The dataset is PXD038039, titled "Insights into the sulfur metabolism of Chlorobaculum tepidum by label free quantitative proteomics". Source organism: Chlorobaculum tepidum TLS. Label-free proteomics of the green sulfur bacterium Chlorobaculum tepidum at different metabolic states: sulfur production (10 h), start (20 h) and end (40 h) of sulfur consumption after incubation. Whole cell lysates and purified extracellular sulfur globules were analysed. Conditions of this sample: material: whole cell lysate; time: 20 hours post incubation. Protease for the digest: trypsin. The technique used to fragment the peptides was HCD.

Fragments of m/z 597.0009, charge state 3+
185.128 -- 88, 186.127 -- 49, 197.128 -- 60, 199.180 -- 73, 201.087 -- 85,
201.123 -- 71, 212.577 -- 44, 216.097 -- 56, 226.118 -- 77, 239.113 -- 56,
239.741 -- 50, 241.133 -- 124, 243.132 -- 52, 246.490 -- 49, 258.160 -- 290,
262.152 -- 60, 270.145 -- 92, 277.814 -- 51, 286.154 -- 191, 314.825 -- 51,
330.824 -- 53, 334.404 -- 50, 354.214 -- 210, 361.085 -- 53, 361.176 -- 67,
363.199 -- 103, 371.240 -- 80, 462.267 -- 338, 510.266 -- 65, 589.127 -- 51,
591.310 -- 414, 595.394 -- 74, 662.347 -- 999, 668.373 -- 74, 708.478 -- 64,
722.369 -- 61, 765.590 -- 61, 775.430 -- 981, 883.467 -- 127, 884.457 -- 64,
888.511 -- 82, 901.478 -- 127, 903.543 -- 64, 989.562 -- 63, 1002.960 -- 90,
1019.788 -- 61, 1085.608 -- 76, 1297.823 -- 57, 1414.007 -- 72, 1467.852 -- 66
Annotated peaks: y2 +SR 262.152; y3 +T 363.199; y4 +V 462.267; y5 +E 591.310; y6 +A 662.347; y7 +I 775.430; y8 +L 888.511; y9 +T 989.562; b2 +WV 286.154; b8 901.478; b6-H2O 668.373; b8-H2O 883.467; b8-NH3 884.457; a2 258.160; a3 371.240; IA internal 185.128; AE internal 201.087; LS internal 201.123; NT internal 216.097
Possible identities: {"WVLSSLNTLIAEVTSR": "99%"}
Modified residues: none | Elemental formula: C80H133N21O25 | Calculated monoisotopic mass: 1787.9781 Da | Explained intensity: 67% | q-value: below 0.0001 | From protein: Isoleucine--tRNA ligase (ileS, Q8KFL5) | Position in protein: 713-728 | Measured neutral mass: 1787.981 Da | Order taken from the database: W1-V2, L3-N7, S15-R16